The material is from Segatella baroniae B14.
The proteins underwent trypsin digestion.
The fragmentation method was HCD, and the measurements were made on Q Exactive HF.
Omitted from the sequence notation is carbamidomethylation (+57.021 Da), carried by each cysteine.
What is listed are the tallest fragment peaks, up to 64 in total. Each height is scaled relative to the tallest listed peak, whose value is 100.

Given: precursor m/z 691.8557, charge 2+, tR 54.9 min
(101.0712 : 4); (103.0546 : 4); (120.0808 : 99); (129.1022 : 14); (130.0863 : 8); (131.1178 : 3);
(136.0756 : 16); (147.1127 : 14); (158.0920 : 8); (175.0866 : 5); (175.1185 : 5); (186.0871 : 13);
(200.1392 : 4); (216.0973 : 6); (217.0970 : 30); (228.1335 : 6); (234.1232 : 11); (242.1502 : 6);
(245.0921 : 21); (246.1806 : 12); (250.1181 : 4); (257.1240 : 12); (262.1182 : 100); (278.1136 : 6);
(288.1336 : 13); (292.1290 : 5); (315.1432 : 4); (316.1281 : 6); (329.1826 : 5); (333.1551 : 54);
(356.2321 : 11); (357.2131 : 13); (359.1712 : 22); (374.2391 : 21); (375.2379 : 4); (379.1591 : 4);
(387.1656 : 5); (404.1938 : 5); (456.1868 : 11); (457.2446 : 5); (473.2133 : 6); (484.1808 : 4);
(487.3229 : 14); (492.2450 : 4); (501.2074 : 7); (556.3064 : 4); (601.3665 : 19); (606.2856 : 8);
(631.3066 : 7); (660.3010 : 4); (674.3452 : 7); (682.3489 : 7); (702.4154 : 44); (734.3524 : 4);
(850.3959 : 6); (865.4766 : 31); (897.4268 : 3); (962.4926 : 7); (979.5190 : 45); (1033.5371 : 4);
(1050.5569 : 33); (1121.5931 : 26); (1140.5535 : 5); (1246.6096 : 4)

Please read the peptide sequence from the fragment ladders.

The precursor m/z of 691.8557 at charge 2+ translates to a neutral mass of 1381.697 Da.

Starting from water plus a proton (19.018), the y series reads from the C-terminus:
y1 147.1127: +128.0949 = K
y2 246.1806: +99.0679 = V
y3 374.2391: +128.0585 = Q
y4 487.3229: +113.0838 = L/I
y5 601.3665: +114.0436 = N
y6 702.4154: +101.0489 = T
y7 865.4766: +163.0612 = Y
y8 979.5190: +114.0424 = N
y9 1050.5569: +71.0379 = A
y10 1121.5931: +71.0362 = A
Between the last y ion and the whole peptide (MH+): 261.11 = a gap that could be F + N

With a proton (1.007) as the starting point, the b ladder from the N-terminus reads:
b2 262.1182: +261.1109 = a gap that could be F + N
b3 333.1551: +71.0369 = A
b4 404.1938: +71.0387 = A

Sequence with mass gaps: {261.1109}AANYTNLQVK. L stands for leucine or isoleucine, which have the same mass.

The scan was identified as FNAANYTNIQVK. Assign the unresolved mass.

The gap of 261.1109 is FN, calculated 261.111.
Peptide mass: 1381.699 Da (calculated).

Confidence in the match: near certain
Peak identities: y1 at 147.11 | y2 at 246.18 | y3 at 374.24 | y4 at 487.32 | y5 at 601.37 | y6 at 702.42 | y7 at 865.48 | y8 at 979.52 | y9 at 1050.56 | y10 at 1121.59 | b2 at 262.12 | b3 at 333.16 | b4 at 404.19 | y1-18 at 129.10 | y1-17 at 130.09 | y3-17 at 357.21 | y8-17 at 962.49 | y9-17 at 1033.54 | b2-17 at 245.09 | b3-18 at 315.14 | b3-17 at 316.13 | b4-17 at 387.17 | b5-17 at 501.21 | a2 at 234.12 | internal NA-28 at 158.09 | internal NA at 186.09 | internal NI-28 at 200.14 | internal TN at 216.10 | internal NI at 228.13 | internal IQ at 242.15 | internal NY-28 at 250.12 | internal NAA at 257.12 | internal NY at 278.11 | internal TNI at 329.18 | internal NYT at 379.16 | internal YTNI at 492.25 | imm(Q) at 101.07 | imm(F) at 120.08 | imm(Y) at 136.08